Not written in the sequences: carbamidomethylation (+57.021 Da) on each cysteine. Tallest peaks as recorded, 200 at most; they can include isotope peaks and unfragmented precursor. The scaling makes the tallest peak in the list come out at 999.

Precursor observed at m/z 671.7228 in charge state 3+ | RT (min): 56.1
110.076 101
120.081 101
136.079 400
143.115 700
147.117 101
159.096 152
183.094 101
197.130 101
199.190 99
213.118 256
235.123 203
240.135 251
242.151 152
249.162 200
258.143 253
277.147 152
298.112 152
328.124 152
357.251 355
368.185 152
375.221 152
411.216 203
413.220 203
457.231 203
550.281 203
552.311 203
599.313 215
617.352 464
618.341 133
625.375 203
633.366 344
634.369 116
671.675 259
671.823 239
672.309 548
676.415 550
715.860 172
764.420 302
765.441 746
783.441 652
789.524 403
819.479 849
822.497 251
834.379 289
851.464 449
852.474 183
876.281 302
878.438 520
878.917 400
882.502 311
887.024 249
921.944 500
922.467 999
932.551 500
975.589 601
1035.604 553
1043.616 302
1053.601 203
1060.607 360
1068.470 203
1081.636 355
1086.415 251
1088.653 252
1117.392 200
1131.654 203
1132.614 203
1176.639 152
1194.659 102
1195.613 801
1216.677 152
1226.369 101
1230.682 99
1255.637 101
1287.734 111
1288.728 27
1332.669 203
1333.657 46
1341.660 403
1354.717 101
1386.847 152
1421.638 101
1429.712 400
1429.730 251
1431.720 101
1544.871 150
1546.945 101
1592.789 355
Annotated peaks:
147.117  y1
357.251  y3
819.479  y6
932.551  y7
1060.607  y8
1131.654  y9
1230.682  y10
625.375  b5
783.441  b7
882.502  b8
1081.636  b10
1194.659  b11
1043.616  y8-NH3
765.441  b7-H2O
1176.639  b11-H2O
1053.601  a10
240.135  VGT-H2O internal
258.143  VGT internal
136.079  imm. Y
ID: RLQQVGTVAQLWIYPIK 0.99
PTMs: none; Theoretical neutral mass: 2012.1571 Da; Share of listed intensity explained: 26%; Order taken from the database: R1-V5, G6-T7, W12-Y14, P15-I16

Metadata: The digestion used trypsin.